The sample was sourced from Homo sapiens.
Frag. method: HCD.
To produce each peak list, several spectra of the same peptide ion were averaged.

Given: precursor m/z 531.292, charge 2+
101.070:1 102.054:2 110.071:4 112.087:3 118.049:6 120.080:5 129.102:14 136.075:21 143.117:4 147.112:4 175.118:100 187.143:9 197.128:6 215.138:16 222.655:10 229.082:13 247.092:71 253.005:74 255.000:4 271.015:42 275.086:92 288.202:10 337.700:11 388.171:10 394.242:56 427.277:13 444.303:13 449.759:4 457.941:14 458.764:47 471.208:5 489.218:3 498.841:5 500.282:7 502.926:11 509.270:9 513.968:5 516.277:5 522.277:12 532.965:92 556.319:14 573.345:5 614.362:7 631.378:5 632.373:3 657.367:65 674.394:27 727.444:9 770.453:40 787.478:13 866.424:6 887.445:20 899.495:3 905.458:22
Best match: [+42.0106]-MTLTERLR (confident, 99%)
PTMs: acetylation on the N-terminus
Theoretical neutral mass: 1060.5699 Da
Explained intensity: 35%
Backbone bonds with an ion: 6 of 7
Source protein: Sterol regulatory element-binding protein cleavage-activating protein (SCAP, Q12770)
Peak identities: immonium E 102.054, immonium R-17 112.087, y1 175.118, y2 288.202, y5^2+ 337.700, y6^2+ 394.242, y3-17 427.277, y3 444.303, internal LTER 500.282, y4-17 556.319, y4 573.345, y5-17 657.367, y5 674.394, y6-17 770.453, y6 787.478